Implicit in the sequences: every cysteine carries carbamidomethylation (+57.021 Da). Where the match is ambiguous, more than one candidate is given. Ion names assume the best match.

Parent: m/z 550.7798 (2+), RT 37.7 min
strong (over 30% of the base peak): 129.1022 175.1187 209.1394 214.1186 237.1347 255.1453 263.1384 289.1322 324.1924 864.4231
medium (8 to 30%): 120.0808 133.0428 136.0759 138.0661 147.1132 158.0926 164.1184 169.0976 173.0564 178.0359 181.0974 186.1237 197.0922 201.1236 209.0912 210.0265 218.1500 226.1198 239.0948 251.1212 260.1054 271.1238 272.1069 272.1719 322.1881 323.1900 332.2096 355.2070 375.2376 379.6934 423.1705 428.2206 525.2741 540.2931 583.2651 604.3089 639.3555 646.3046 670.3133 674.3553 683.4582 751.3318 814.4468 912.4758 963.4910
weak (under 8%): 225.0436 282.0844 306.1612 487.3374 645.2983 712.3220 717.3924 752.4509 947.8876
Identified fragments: 175.1187 [y1 +R]; 375.2376 [y3 +IS]; 751.3318 [y6 +CTD]; 864.4231 [y7 +L]; 963.4910 [y8 +V]; 237.1347 [b2 +HV]; 158.0926 [y1-NH3]; 332.2096 [b3-H2O]; 209.1394 [a2]; 133.0428 [immonium C(cam)]
Rank 1: HVLCTDISR
Reliability: near certain, 99%
Mods: only the fixed ones
Monoisotopic mass: 1099.5444 Da
Matched intensity: 35%
Backbone bonds with an ion: 5 of 8
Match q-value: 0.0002
Residues the ladder does not order: C4-D6, I7-S8

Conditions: Digested with trypsin. The mass spectrometer used was Q Exactive, with HCD as the fragmentation method.